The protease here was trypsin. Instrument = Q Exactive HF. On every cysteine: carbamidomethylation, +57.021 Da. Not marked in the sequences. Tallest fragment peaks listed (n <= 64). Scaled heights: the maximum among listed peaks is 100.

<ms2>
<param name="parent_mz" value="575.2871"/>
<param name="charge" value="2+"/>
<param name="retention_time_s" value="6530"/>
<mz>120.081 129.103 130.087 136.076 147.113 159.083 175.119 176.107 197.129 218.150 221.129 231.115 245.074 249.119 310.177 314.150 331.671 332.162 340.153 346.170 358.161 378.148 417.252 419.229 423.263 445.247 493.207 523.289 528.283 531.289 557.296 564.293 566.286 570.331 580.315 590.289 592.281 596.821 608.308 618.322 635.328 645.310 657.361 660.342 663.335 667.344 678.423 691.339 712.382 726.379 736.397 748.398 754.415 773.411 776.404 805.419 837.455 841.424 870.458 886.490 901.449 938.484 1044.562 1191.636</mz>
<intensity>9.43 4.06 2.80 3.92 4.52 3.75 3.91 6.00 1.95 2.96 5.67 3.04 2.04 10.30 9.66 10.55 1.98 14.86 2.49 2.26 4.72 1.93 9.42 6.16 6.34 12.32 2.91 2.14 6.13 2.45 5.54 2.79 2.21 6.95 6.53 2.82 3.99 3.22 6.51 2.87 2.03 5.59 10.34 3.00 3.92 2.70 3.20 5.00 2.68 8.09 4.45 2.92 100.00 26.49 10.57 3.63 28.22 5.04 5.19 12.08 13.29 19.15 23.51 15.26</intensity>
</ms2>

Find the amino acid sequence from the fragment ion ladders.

The precursor's neutral mass is 1148.560 Da, given m/z 575.2871 and charge 2+.

The y ladder begins at 19.018 (water plus a proton) and is read from the C-terminus:
y1 147.113: +128.095 = K
y2 310.177: +163.064 = Y
y3 423.263: +113.086 = L/I
y4 570.331: +147.068 = F
y5 657.361: +87.030 = S
y6 754.415: +97.054 = P
y7 901.449: +147.034 = M(+15.99)
Mass difference, last y ion to MH+: 248.12 = a gap that could be F + T

Reading, N- to C-terminus: <gap 248.12>M[+15.9949]PSFLYK (unresolved stretches are given as masses). Leu and Ile weigh the same, so both are written L.

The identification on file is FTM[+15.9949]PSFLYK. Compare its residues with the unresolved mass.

FT accounts for the 248.12 gap (calc. 248.116).
Whole peptide: calculated 1148.558 Da, measured 1148.560.

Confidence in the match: high
What each peak is: 147.113 [y1] | 310.177 [y2] | 423.263 [y3] | 570.331 [y4] | 657.361 [y5] | 754.415 [y6] | 901.449 [y7] | 493.207 [b4] | 129.103 [y1-H2O] | 130.087 [y1-NH3] | 736.397 [y6-H2O] | 837.455 [y7-CH4SO] | 231.115 [b2-H2O] | 332.162 [b3-CH4SO] | 378.148 [b3-H2O] | 776.404 [b7-CH4SO] | 221.129 [a2] | 566.286 [parent-H2O^2] | 445.247 [internal PSFL] | 608.308 [internal PSFLY] | 120.081 [F immonium] | 136.076 [Y immonium]